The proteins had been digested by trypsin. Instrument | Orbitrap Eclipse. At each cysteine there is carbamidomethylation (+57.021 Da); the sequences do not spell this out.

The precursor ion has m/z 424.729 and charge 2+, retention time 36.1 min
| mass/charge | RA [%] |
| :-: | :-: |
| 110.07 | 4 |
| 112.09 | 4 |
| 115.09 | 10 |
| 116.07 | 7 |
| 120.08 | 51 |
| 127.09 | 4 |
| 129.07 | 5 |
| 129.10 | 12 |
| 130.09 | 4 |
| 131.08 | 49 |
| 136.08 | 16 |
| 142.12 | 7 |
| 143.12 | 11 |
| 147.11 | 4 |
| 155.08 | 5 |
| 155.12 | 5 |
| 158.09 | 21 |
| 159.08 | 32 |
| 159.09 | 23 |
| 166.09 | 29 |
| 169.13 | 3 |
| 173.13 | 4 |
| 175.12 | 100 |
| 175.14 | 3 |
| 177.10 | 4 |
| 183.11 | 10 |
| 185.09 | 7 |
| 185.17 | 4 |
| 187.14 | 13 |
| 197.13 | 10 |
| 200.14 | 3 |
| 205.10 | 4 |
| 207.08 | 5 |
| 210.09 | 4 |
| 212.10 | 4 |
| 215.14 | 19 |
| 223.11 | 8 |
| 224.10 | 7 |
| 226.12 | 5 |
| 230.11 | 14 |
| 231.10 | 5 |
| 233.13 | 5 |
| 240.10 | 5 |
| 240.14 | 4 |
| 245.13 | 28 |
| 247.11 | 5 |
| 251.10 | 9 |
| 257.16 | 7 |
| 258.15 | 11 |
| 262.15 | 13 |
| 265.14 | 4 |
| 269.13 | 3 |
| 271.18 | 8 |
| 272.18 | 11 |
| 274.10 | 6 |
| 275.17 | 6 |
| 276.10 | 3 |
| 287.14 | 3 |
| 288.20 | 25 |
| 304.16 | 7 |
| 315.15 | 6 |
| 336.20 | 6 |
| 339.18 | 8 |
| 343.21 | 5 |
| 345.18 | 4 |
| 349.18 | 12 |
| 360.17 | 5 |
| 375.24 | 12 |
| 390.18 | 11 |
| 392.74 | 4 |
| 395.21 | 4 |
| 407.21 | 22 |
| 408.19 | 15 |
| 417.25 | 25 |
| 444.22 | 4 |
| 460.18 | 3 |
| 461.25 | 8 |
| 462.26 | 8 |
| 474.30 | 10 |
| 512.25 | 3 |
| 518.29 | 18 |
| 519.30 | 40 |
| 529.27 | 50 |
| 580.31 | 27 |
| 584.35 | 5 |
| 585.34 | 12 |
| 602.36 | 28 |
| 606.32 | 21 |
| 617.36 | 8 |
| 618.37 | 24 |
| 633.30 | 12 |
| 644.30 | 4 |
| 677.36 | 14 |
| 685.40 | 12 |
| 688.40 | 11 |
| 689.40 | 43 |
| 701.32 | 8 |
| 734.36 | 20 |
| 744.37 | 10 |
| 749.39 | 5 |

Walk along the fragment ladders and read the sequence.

The precursor ion at m/z 424.729 carries charge 2+, so its neutral mass is 847.443 Da.

y series (read from the C-terminus; start 19.018, water plus a proton):
y1 175.12: +156.10 = R
y2 262.15: +87.03 = S
y3 349.18: +87.03 = S
y4 462.26: +113.08 = L/I
y5 519.30: +57.04 = G
y6 606.32: +87.02 = S
From the last y ion to the intact peptide (MH+): 242.13 = possibly E + L/I, or K + N

Reading, N- to C-terminus: <242.13>SGLSSR (unresolved stretches are given as masses). Mass does not tell L from I, so L stands for either.

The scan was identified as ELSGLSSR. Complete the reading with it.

242.13 Da is EL, whose residues add up to 242.127.
Calculated mass 847.440 Da; observed 847.443 Da.

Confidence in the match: 99%
Fragment assignments:
| m/z | ion |
|---|---|
| 112.09 | imm(R-NH3) |
| 158.09 | y1-NH3 |
| 175.12 | y1 |
| 215.14 | a2 |
| 240.14 | int. LSG-H2O |
| 245.13 | y2-NH3 |
| 258.15 | int. LSG |
| 262.15 | y2 |
| 345.18 | int. SGLS |
| 349.18 | y3 |
| 462.26 | y4 |
| 519.30 | y5 |
| 606.32 | y6 |
Looks chimeric with: SAAVTEIR/2 at m/z 423.74, with b2 159.08, b3 230.11, y2 288.20, y3 417.25, y4 518.29, y5 617.36, y6 688.40